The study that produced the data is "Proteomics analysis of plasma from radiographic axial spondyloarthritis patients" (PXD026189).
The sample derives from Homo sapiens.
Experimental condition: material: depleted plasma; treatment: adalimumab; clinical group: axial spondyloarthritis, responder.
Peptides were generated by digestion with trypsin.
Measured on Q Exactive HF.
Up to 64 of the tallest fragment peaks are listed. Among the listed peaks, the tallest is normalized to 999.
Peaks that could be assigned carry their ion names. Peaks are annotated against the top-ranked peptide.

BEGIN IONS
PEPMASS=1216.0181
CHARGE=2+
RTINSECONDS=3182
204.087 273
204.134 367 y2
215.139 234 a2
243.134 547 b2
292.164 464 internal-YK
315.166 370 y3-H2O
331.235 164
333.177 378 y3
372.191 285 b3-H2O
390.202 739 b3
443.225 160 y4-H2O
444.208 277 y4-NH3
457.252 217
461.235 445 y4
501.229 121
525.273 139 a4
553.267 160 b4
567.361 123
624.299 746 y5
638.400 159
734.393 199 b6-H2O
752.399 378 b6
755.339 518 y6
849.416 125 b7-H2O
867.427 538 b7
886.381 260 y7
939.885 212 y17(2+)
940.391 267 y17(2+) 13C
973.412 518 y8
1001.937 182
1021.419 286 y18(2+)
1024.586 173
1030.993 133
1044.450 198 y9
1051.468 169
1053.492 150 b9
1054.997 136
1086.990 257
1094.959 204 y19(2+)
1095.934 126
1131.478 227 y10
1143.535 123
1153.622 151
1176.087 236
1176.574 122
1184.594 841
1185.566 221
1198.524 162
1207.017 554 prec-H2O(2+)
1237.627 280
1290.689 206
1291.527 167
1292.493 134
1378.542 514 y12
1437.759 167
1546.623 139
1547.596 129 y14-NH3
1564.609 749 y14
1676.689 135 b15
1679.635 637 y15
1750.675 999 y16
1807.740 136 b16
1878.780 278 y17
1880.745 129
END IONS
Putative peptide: ELFYKADGESC(cam)SASMMYQEGK
Confidence: 0.99
Calculated mass: 2430.0178 Da
Backbone bonds with an ion: 16 of 20
Protein match: Antithrombin-III (SERPINC1, P01008)
Location: 269-289
Species: Homo sapiens